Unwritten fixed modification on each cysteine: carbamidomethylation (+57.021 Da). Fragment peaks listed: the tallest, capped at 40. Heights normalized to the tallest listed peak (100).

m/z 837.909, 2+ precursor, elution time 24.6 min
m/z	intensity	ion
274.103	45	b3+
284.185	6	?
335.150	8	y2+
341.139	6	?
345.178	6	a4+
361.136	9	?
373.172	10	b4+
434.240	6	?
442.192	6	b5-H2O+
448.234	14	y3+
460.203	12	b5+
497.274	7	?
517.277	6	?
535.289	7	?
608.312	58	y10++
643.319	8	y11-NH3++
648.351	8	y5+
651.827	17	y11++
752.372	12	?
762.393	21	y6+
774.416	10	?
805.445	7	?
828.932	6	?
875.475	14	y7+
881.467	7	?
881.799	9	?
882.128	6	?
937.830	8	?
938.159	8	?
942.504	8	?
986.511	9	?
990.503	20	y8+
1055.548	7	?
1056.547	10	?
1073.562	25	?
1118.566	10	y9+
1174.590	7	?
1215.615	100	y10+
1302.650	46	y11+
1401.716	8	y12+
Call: SGEVSPQDINSIICR
Confidence: 0.65
Other possibilities: SGEVSPQDINSLICR (0.35)

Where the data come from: Species sampled: Myxococcus xanthus. Conditions of this sample: material: cells; treatment: biotin 100 µM and cephalexin 35 µg/ml; time: 4 h; medium: 1% CTT liquid medium; extract: streptavidin enrichment of biotinylated proteins, on-bead tryptic digest. Enzyme used for proteolysis: trypsin. Measured on Orbitrap Exploris 480 (HCD).